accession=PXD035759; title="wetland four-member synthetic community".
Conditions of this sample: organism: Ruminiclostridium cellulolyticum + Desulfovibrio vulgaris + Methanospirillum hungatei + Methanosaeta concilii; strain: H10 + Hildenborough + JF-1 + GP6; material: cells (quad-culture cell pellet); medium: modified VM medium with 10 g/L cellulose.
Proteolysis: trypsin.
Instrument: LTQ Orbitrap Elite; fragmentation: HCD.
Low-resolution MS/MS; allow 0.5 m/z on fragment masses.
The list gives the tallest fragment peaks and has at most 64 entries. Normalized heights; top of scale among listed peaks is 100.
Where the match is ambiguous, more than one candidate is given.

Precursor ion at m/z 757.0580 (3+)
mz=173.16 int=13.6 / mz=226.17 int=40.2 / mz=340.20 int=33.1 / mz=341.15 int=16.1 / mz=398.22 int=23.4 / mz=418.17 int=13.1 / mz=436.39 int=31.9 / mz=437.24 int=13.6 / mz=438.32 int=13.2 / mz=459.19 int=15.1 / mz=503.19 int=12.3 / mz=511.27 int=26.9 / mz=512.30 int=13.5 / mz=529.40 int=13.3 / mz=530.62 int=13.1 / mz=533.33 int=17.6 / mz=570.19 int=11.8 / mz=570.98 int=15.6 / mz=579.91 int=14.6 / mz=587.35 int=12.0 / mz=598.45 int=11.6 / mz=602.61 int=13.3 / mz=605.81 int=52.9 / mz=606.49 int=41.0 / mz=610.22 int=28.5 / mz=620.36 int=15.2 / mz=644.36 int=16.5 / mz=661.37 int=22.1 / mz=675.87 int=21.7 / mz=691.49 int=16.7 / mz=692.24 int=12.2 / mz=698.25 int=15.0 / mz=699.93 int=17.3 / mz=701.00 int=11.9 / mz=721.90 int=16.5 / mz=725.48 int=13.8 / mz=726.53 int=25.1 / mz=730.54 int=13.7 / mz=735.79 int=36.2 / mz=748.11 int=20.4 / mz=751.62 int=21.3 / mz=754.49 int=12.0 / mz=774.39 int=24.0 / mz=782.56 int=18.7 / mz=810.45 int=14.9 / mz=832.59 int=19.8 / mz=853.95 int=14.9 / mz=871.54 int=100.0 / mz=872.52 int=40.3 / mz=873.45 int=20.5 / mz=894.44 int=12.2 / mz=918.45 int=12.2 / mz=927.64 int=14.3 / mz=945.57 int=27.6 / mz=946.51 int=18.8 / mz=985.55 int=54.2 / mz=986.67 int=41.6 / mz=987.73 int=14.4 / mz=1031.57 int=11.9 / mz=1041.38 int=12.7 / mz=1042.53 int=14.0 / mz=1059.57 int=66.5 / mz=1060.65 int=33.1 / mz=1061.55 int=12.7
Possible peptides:
* IFHIVDGYNPQNPIQDGTIK (secure, 99%)
Modifications: none
Molecular formula: C103H157N27O31
Calculated mass: 2268.1539 Da
Intensity explained: 48%
Cleavages seen: 12 of 19
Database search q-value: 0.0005
Protein match: Extracellular solute-binding protein family 1 (Ccel_2112, B8I424)
Peptide ends: one end was not made by the enzyme
Annotated peaks:
418.17	y4
533.33	y5
661.37	y6
774.39	y7
871.54	y8
436.39	y8++
985.55	y9
605.81	y11++
398.22	b3
511.27	b4
725.48	b6
782.56	b7
945.57	b8
1059.57	b9
699.93	b12++
644.36	y6-NH3
1042.53	b9-NH3
1031.57	a9
872.52	y8 iso1
946.51	b8 iso1
986.67	y9 iso1
1060.65	b9 iso1